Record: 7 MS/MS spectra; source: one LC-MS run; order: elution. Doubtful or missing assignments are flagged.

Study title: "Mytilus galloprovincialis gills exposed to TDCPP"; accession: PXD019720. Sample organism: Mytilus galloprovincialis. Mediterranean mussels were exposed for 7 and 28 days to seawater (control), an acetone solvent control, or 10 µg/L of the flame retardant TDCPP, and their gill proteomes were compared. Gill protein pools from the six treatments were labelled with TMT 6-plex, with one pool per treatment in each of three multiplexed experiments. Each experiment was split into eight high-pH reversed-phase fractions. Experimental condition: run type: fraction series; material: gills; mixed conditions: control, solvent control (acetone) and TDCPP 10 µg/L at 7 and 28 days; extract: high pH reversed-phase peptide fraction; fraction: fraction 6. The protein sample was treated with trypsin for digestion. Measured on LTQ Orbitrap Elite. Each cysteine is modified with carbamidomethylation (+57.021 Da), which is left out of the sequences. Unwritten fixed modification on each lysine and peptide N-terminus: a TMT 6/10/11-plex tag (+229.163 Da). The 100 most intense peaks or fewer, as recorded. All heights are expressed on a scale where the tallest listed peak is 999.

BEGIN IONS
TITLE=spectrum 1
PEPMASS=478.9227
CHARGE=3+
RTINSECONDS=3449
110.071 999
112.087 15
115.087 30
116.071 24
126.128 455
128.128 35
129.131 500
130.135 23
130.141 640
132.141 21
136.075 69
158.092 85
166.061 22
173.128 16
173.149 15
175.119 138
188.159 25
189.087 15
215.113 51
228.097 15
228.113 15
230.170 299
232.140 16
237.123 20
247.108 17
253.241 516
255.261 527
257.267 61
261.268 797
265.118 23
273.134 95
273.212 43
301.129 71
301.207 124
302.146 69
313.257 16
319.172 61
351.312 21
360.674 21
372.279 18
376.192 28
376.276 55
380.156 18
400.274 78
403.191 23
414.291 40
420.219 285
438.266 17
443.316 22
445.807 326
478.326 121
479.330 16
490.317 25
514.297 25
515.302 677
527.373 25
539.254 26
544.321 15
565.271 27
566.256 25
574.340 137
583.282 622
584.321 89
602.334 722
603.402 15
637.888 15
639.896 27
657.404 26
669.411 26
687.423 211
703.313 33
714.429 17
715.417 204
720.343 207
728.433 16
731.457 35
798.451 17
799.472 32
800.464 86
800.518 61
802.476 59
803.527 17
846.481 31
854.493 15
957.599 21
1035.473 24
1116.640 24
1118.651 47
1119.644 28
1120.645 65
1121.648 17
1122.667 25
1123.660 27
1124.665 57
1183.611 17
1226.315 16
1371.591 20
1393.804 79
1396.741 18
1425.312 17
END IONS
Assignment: AVDSIHYTSGR
Chance of being right: 0.99
Other contenders: none in contention
Matched intensity: 65%
Bonds covered: 10 of 10
Neutral mass: 1433.746 Da
Order not fixed by the main ion series: none
Peak labels: imm(H) (110.071), imm(R-17) (112.087), tag reporter (126.128), tag reporter (128.128), tag reporter (129.131), tag reporter (130.135), tag reporter (130.141), imm(Y) (136.075), y1-17 (158.092), y1 (175.119), TS internal (189.087), y2-17 (215.113), intact tag (230.170), y2 (232.140), YT-28 internal (237.123), YT-18 internal (247.108), YT internal (265.118), HY-28 internal (273.134), a1 (273.212), HY internal (301.129), b1 (301.207), y3-17 (302.146), y3 (319.172), y6(2+) (360.674), a2 (372.279), b2 (400.274), y4-17 (403.191), y4 (420.219), b3 (515.302), y5-18 (565.271), y5-17 (566.256), a4 (574.340), y5 (583.282), b4-18 (584.321), b4 (602.334), a5 (687.423), y6-17 (703.313), b5 (715.417), y6 (720.343)

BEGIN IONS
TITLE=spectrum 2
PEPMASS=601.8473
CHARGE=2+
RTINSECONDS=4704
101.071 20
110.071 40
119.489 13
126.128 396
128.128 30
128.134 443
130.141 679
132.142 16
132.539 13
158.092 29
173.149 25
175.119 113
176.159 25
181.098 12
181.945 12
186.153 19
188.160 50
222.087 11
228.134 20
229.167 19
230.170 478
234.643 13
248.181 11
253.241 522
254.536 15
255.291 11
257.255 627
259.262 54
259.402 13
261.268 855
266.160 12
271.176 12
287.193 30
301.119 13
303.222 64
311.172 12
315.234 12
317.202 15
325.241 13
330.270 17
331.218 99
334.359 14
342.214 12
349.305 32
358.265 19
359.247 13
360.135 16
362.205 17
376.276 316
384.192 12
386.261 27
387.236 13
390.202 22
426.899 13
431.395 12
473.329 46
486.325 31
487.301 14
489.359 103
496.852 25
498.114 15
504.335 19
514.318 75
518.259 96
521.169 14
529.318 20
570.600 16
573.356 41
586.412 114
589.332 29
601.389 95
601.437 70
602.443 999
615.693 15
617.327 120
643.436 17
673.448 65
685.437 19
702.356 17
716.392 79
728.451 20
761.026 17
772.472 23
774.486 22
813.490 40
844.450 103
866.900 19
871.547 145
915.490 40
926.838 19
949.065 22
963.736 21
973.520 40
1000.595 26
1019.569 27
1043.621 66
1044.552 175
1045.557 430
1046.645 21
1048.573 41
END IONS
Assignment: CQVVQALR
Chance of being right: 0.90
Other contenders: none in contention
Matched intensity: 32%
Bonds covered: 7 of 7
Neutral mass: 1201.680 Da
Order not fixed by the main ion series: none
Peak labels: imm(Q) (101.071), tag reporter (126.128), tag reporter (128.128), tag reporter (128.134), tag reporter (130.141), y1-17 (158.092), y1 (175.119), intact tag (230.170), y2-17 (271.176), y3-17 (342.214), y3 (359.247), a1 (362.205), b1 (390.202), y4 (487.301), b2 (518.259), a3 (589.332), b3 (617.327), y6 (685.437), b4 (716.392), y7 (813.490), b5 (844.450), b6 (915.490)

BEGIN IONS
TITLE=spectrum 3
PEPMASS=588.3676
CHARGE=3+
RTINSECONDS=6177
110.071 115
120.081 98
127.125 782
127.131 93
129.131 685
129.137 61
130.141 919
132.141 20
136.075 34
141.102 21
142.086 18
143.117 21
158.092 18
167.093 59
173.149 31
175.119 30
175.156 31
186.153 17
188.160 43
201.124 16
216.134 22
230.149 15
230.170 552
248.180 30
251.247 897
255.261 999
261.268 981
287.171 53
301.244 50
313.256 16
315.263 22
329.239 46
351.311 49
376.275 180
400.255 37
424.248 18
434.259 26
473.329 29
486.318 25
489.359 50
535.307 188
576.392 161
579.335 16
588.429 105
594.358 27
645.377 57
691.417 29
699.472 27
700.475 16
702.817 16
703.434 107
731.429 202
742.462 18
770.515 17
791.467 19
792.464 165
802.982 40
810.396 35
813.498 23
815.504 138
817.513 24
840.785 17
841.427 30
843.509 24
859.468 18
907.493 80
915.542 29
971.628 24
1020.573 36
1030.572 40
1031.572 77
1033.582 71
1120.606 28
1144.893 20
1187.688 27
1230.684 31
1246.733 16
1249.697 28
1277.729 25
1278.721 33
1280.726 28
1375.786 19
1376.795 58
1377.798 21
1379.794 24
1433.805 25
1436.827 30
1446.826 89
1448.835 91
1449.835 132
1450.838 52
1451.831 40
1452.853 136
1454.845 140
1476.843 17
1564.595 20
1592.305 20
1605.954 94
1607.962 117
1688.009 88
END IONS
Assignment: VGKLDTDSLK
Chance of being right: 0.90
Other contenders: none in contention
Matched intensity: 38%
Bonds covered: 8 of 9
Neutral mass: 1762.081 Da
Order not fixed by the main ion series: G2-K3
Peak labels: tag reporter (127.125), tag reporter (127.131), tag reporter (129.131), tag reporter (129.137), tag reporter (130.141), intact tag (230.170), a1 (301.244), b1 (329.239), y1 (376.275), b5(2+) (486.318), y2 (489.359), y3 (576.392), b7(2+) (594.358), y4 (691.417), y5 (792.464), y6 (907.493), b5 (971.628), y7 (1020.573)

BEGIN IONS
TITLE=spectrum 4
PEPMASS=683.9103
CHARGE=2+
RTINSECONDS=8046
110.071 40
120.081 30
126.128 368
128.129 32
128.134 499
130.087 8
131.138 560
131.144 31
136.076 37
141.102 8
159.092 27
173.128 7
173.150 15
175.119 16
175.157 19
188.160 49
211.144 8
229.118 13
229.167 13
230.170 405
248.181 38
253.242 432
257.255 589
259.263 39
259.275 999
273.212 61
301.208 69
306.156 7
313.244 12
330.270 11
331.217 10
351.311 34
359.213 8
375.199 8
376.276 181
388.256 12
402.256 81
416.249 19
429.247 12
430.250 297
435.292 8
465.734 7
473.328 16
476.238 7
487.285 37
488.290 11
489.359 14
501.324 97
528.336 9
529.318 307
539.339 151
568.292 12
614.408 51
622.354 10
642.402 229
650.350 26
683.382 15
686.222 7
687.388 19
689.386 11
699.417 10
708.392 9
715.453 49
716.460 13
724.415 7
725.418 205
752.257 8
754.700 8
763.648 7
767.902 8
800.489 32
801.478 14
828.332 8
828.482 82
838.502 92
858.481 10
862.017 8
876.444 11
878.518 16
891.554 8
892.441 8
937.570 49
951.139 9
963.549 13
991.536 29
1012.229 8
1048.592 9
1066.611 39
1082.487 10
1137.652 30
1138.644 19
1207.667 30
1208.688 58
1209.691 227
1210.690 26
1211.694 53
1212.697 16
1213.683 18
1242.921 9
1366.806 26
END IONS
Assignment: AEVIWYK
Chance of being right: 0.99
Other contenders: none in contention
Matched intensity: 55%
Bonds covered: 6 of 6
Neutral mass: 1365.806 Da
Order not fixed by the main ion series: none
Peak labels: tag reporter (126.128), tag reporter (128.129), tag reporter (128.134), tag reporter (131.138), tag reporter (131.144), imm(Y) (136.076), imm(W) (159.092), intact tag (230.170), a1 (273.212), b1 (301.208), y1 (376.276), a2 (402.256), b2 (430.250), a3 (501.324), b3 (529.318), y2 (539.339), a4 (614.408), b4 (642.402), y3-17 (708.392), y3 (725.418), a5 (800.489), b5 (828.482), y4 (838.502), y5 (937.570), a6 (963.549), b6 (991.536), y6 (1066.611), precursor (1366.806)

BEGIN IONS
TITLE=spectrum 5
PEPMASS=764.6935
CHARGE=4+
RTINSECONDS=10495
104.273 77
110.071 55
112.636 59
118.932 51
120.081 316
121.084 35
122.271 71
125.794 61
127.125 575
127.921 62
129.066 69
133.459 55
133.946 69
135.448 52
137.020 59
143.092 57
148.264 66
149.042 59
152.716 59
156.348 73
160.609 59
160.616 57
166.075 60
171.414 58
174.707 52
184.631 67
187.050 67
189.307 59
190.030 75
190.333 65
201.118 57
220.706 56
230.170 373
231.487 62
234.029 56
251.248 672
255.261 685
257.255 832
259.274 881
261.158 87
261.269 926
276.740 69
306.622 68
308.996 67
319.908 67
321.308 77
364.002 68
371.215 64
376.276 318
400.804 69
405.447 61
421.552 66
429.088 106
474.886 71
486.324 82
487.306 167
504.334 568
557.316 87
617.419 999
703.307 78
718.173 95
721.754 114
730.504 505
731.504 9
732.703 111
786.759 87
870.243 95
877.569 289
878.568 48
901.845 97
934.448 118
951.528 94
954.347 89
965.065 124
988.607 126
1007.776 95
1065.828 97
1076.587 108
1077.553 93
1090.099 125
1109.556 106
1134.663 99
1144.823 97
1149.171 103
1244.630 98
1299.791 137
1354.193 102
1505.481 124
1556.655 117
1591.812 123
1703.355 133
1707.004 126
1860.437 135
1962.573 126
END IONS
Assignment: KTEDDQKEFIEQFLLQK
Chance of being right: 0.90
Other contenders: none in contention
Matched intensity: 32%
Bonds covered: 6 of 16
Neutral mass: 3054.745 Da
Order not fixed by the main ion series: K1-I10, E11-Q12
Peak labels: imm(F) (120.081), imm(F) isotope (121.084), tag reporter (127.125), intact tag (230.170), y1 (376.276), y2-18 (486.324), y2-17 (487.306), y2 (504.334), y3 (617.419), y4 (730.504), y4 isotope (731.504), y5 (877.569), y5 isotope (878.568), y6-17 (988.607), b12(2+) (1090.099), y7 (1134.663)

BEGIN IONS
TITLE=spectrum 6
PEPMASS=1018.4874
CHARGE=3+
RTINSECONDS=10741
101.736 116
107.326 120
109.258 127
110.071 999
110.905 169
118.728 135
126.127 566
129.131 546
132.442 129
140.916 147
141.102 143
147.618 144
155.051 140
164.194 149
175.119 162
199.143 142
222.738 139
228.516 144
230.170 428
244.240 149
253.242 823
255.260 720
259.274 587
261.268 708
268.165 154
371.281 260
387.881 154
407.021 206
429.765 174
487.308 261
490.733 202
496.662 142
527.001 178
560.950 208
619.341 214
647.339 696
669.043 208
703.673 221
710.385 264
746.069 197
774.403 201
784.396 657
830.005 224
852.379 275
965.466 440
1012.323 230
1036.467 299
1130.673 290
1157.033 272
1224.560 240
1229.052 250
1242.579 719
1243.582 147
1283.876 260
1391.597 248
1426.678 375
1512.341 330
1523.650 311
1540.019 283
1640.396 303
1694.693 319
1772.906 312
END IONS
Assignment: GLSCHLTQNEEEALNYLFEGETNR
Chance of being right: 0.90
Other contenders: none in contention
Matched intensity: 35%
Bonds covered: 7 of 23
Neutral mass: 3052.440 Da
Order not fixed by the main ion series: G1-S3, L6-L14, N15-Y16, F18-N23
Peak labels: imm(H) (110.071), tag reporter (126.127), tag reporter (129.131), y1 (175.119), intact tag (230.170), b3 (487.308), a4 (619.341), b4 (647.339), b5 (784.396), y7 (852.379), y8 (965.466), y10-18 (1224.560), y10 (1242.579), y10 isotope (1243.582)

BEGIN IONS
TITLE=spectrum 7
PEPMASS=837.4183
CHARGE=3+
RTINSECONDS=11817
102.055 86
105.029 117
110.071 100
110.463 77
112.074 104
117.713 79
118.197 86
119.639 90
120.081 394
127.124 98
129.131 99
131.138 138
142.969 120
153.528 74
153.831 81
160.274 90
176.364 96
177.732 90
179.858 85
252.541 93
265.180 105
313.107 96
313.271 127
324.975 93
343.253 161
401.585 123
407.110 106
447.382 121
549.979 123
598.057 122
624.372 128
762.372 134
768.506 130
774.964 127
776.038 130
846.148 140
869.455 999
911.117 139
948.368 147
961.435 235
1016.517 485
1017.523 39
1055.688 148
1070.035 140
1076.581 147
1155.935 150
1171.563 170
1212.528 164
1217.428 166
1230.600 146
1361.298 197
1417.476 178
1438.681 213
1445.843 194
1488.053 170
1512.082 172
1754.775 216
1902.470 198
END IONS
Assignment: IPNEADFLAVYSTSSGYGSFR
Chance of being right: 0.60
Other contenders: none of these - 0.40
Neutral mass: 2509.233 Da
Peak labels: imm(E) (102.055), imm(F) (120.081), tag reporter (127.124), tag reporter (129.131), tag reporter (131.138), b1 (343.253), b6 (869.455), y9 (961.435), b7 (1016.517), b7 isotope (1017.523)